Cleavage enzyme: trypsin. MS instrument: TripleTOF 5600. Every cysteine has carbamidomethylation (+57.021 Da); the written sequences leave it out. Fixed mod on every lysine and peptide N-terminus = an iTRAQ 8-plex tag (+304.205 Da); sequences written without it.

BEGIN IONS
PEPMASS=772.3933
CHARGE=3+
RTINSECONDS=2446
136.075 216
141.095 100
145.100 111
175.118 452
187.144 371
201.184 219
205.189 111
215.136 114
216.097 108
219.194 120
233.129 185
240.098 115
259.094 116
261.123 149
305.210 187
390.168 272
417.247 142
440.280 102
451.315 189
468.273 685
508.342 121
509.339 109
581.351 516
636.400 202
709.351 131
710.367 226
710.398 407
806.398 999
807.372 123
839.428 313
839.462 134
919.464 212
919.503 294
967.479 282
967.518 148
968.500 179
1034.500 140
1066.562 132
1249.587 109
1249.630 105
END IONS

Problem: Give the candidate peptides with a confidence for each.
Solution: YLEEQVNTDLPYEIER, probability 99%

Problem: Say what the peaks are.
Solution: 136.08: Imm-Y, 175.12: y1, 216.10: internal NT, 233.13: internal PY-28, 261.12: internal PY, 305.21: cleaved tag, 417.25: y3, 440.28: a1, 468.27: b1, 581.35: b2, 709.35: y5, 710.40: b3, 806.40: y6, 839.43: b4, 919.50: y7, 967.52: b5, 1034.50: y8, 1066.56: b6, 1249.59: y10